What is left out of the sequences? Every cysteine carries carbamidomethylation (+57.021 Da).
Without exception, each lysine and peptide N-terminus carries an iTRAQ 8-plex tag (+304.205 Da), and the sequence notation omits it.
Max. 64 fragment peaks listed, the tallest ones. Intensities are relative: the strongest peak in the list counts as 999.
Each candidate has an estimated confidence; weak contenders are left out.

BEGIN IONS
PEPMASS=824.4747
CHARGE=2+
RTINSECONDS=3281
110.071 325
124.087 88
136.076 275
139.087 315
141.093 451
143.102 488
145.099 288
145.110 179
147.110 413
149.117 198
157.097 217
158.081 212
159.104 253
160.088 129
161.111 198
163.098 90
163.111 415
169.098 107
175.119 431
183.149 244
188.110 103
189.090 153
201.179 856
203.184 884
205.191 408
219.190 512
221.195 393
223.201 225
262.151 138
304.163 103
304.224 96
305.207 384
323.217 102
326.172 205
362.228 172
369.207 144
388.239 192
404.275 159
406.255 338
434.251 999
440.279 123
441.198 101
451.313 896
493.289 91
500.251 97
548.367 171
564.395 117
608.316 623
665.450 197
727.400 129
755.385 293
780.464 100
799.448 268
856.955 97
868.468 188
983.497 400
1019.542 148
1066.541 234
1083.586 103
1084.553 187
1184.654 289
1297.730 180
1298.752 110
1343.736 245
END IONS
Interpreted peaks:
ion	m/z
y1 +K	451.313
y2 +I	564.395
y3 +T	665.450
y4 +D	780.464
b1 +T	406.255
b2 +S	493.289
b3 +D	608.316
b4 +F	755.385
b5 +L	868.468
b6 +D	983.497
b7 +T	1084.553
b7-H2O	1066.541
Rank 1: TSDFLDTIK
Reliability: confident
Modifications: only the fixed ones; Molecular formula: C60[13C]14H122N16[15N]2O23; Error: +0.5 ppm; Share of listed intensity explained: 21%; Backbone bonds with an ion: 8 of 8; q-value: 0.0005; Stretches of unproven order: none

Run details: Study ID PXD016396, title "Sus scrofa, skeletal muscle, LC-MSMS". The sample was prepared from Sus scrofa domesticus. The sample: run type: fraction series; strain: Duroc x Landrace x Large White crossbred; material: longissimus dorsi skeletal muscle; multiplexed diets: control (1.31% lysine), lysine deficiency (0.83% lysine), lysine rescue, pooled reference; fraction: 12. The sample was digested using trypsin. Instrument: Orbitrap Fusion (fragmentation by HCD).